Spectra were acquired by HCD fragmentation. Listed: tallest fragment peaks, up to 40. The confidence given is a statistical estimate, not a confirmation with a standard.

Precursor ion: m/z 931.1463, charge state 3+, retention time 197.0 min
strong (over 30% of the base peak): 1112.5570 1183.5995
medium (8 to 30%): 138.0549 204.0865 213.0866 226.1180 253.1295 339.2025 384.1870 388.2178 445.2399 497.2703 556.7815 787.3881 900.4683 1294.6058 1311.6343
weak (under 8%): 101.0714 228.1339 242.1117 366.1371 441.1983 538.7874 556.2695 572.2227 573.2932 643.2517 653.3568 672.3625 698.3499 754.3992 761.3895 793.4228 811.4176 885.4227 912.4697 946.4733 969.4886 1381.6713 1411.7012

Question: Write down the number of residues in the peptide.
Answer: Peptide length = 29 residues.

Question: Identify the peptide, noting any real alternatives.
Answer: SAPQIGGSITGPSVEVQAPDIDVQGPGSK (near certain)

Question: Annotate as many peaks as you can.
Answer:
Imm-Q	101.0714
internal PD	213.0866
internal PQ	226.1180
a3	228.1339
internal GPS	242.1117
internal PQI	339.2025
b4	384.1870
y4	388.2178
internal PDID	441.1983
y5	445.2399
b5	497.2703
y6-NH3	556.2695
y11++	556.7815
y6	573.2932
y7	672.3625
b8	698.3499
y15-H2O++	761.3895
y8	787.3881
b9-H2O	793.4228
b9	811.4176
y9	900.4683
b10	912.4697
b11	969.4886
y11	1112.5570
y12	1183.5995
y13-NH3	1294.6058
y13	1311.6343
b15	1381.6713

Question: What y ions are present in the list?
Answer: y4, y5, y6, y7, y8, y9, y11, y12 and y13.

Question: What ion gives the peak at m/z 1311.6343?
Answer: The ion at m/z 1311.6343 is y13, corresponding to the last 13 residues (QAPDIDVQGPGSK), charge 1+.

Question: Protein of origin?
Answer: Neuroblast differentiation-associated protein AHNAK (AHNAK, Q09666), residues 400 to 428.